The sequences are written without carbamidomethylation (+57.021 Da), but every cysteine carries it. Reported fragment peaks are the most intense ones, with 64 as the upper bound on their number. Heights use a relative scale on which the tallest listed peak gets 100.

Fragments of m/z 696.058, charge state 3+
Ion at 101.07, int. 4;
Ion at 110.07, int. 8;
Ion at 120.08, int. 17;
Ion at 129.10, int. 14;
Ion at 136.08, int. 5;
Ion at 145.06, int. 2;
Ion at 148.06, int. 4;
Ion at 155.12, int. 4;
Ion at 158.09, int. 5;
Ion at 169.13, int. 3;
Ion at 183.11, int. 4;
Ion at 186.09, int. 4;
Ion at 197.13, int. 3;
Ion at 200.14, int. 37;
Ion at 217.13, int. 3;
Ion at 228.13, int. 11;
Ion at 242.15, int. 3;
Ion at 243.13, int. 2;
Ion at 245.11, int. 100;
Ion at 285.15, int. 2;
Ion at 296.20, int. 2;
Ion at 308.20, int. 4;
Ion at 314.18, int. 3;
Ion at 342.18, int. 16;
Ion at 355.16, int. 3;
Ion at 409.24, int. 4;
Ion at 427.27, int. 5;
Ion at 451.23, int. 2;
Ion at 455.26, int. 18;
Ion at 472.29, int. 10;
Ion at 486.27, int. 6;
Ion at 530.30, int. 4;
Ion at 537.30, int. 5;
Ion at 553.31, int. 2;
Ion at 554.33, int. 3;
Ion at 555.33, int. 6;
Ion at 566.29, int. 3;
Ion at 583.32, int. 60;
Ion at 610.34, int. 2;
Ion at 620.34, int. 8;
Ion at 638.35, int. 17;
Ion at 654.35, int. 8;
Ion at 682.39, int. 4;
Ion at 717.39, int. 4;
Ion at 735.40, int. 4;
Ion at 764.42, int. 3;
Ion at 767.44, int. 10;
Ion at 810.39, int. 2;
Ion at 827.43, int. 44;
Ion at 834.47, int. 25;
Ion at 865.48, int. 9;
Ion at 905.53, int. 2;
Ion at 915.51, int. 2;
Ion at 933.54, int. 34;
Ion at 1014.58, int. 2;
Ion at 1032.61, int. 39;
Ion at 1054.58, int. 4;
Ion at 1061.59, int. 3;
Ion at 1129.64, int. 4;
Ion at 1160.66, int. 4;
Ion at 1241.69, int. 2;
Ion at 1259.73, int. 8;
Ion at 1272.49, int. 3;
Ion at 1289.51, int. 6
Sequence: NIPPLTQTPVVVPPFLQPE
Confidence in the match: 0.90
Competing matches: none
Formula: C99H156N22O27
Theoretical neutral mass: 2085.1510 Da
Matched intensity: 58%
Cleavages seen: 7 of 18
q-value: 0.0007
Protein's organism: Bos taurus
Measured neutral mass: 2085.152 Da
Order not shown by the fragments: N1-I2, P3-T8, P9-V10, P13-Q17
Peak assignments: 148.06 y1 +E, 245.11 y2 +P, 827.43 y7, 228.13 b2 +NI, 865.48 b8, 1061.59 b10 +PV, 1160.66 b11 +V, 1259.73 b12 +V, 355.16 y3-H2O, 810.39 y7-NH3, 200.14 a2, 296.20 PVV internal, 308.20 IPP internal, 342.18 PPF internal, 409.24 PPLT internal, 455.26 PPFL internal, 486.27 PFLQ internal, 537.30 PPLTQ internal, 583.32 PPFLQ internal, 638.35 PPLTQT internal, 101.07 Imm-Q, 120.08 Imm-F

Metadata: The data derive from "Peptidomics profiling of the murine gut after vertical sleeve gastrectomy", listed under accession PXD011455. Sample origin: Mus musculus. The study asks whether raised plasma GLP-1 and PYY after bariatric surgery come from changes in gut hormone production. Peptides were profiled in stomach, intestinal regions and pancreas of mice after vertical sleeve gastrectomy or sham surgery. Sample details: extract: 80% acetonitrile supernatant, HLB solid phase extraction, reduced and alkylated peptides. No digest: the peptides were measured without adding a protease. Which instrument? Q Exactive.